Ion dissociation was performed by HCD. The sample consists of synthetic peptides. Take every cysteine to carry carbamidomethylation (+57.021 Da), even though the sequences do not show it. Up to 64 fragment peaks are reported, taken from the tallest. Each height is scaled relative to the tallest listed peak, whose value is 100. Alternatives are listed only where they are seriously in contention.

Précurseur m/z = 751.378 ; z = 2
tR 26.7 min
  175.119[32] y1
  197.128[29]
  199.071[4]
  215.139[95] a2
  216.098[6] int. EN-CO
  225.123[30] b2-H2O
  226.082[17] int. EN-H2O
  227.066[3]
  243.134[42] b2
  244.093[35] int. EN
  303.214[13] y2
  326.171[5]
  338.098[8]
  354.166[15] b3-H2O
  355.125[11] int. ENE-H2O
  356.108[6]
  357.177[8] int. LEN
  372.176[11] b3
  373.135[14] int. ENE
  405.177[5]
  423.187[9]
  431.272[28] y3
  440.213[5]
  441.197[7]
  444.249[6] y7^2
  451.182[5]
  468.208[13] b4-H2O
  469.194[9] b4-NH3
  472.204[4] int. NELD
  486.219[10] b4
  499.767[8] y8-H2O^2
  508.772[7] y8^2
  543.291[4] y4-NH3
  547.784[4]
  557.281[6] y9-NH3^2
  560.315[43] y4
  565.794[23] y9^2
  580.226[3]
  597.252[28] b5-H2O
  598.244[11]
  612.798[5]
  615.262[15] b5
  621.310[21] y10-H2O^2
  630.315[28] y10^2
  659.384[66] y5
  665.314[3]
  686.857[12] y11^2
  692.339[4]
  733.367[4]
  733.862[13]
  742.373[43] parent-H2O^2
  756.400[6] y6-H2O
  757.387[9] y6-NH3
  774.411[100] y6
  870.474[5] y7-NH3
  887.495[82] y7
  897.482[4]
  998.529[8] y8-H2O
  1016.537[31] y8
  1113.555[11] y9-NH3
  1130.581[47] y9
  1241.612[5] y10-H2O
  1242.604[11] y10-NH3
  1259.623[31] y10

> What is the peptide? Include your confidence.
- ELENELDVEQKR 99%

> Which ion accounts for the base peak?
The signal at m/z 774.411 corresponds to y6, namely the last 6 residues (DVEQKR), charge 1+.

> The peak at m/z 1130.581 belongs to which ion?
You are looking at y9 at m/z 1130.581, which corresponds to the last 9 residues (NELDVEQKR), charge 1+.

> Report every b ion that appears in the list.
b2, b3, b4 and b5.

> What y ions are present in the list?
y1, y2, y3, y4, y5, y6, y7, y8, y9, y10 and y11.